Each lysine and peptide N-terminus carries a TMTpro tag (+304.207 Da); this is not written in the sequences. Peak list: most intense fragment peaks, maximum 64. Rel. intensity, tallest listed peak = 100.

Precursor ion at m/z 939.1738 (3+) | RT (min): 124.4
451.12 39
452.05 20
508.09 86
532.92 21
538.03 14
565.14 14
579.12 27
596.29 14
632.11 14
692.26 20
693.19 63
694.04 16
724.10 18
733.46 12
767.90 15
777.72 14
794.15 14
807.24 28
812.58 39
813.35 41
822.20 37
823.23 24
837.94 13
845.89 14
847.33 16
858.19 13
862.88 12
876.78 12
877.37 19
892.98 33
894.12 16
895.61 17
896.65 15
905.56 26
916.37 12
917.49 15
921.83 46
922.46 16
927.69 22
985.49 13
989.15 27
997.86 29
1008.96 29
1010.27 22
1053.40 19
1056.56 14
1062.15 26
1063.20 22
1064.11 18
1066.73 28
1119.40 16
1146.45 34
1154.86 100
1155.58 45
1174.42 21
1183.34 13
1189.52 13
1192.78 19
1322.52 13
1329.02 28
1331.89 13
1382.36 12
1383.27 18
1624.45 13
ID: EVTVLYGSQTGNAQGLAENAGK
Conf.: 0.99
Competing matches: none
Mods: only the fixed ones
Molecular formula: C109[13C]14H201N29[15N]4O41
Calculated monoisotopic mass: 2814.5009 Da
Precursor mass error: -0.5 ppm
Intensity explained: 40%
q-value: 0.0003
Precursor neutral mass: 2814.500 Da
Residues the ladder does not order: E1-L5, Y6-Q9, T10-N12, L16-A17
Assigned peaks: [(451.12, "y1"), (508.09, "y2"), (579.12, "y3"), (596.29, "y9(2+)"), (693.19, "y4"), (694.04, "y4 isotope"), (767.90, "y13(2+)"), (777.72, "b12(2+)"), (813.35, "b13(2+)"), (822.20, "y5"), (823.23, "y5 isotope"), (876.78, "b14(2+)"), (905.56, "b15(2+)"), (985.49, "y17(2+)"), (1062.15, "b18(2+)"), (1119.40, "b19(2+)"), (1154.86, "b20(2+)"), (1174.42, "y9-NH3 or b21-H2O(2+)"), (1183.34, "b21(2+)")]

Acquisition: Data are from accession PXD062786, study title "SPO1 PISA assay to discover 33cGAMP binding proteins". Organism(s): Bacillus phage SPO1. The study asks which proteins in Bacillus phage SPO1-infected cell lysate bind the bacterial immune signal 3′3′-cGAMP, as part of discovering the anti-CBASS protein Acb4. Lysates were incubated with buffer, 3′3′-cGAMP or 3′3′-cGG, heated across a temperature gradient, and the soluble proteins were compared by TMT-multiplexed proteome integral solubility alteration (PISA) proteomics. Sample conditions: material: phage-infected cell lysate; extract: soluble protein after heat treatment (PISA); multiplexed conditions: buffer control, 3′3′-cGAMP 200 µM, 3′3′-cGG 200 µM; heat gradient 48–58 °C. The proteins had been digested by trypsin. Mass spectrometer Orbitrap Eclipse, fragmentation CID. Low-resolution MS/MS; allow 0.5 m/z on fragment masses.